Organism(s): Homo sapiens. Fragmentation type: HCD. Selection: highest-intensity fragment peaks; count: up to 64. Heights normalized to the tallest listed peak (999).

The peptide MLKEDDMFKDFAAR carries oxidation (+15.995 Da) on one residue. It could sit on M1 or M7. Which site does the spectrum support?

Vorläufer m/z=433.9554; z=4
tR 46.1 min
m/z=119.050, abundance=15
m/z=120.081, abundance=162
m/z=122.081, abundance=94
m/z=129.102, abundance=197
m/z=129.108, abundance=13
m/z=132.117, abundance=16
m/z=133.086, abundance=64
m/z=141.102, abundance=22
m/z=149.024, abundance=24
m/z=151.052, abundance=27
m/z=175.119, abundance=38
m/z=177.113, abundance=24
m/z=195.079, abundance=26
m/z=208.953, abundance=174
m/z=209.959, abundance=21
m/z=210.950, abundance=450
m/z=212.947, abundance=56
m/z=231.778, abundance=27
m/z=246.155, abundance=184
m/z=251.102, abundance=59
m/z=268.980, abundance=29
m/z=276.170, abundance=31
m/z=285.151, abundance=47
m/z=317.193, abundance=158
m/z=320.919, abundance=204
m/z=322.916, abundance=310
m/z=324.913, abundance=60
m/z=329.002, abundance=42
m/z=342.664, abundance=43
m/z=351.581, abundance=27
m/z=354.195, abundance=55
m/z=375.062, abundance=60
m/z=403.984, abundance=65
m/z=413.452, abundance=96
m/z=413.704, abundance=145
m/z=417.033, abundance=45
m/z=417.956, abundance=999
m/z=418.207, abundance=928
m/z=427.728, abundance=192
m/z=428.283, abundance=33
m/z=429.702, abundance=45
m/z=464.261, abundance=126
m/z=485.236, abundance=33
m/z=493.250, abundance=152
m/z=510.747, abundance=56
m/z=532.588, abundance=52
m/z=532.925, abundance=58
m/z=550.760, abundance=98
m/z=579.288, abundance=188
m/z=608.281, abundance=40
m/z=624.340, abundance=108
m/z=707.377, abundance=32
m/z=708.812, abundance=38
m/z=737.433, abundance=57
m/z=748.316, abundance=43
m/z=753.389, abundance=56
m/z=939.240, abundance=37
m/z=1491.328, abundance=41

The site is M1, and the peptide is written M[Oxidation]LKEDDMFKDFAAR. It is M1, and not M7, that fits y8++ at 493.250, y9++ at 550.760 and b6 at 748.316.

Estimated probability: 0.99
Annotated peaks: 175.119 = y1, 246.155 = y2, 317.193 = y3, 464.261 = y4, 579.288 = y5, 707.377 = y6, 354.195 = y6++, 427.728 = y7++, 493.250 = y8++, 550.760 = y9++, 608.281 = y10++, 748.316 = b6, 708.812 = b11++, 417.956 = precursor-CH4SO++++, 429.702 = precursor-NH3++++, 120.081 = immonium F, 418.207 = precursor-CH4SO++++ 13C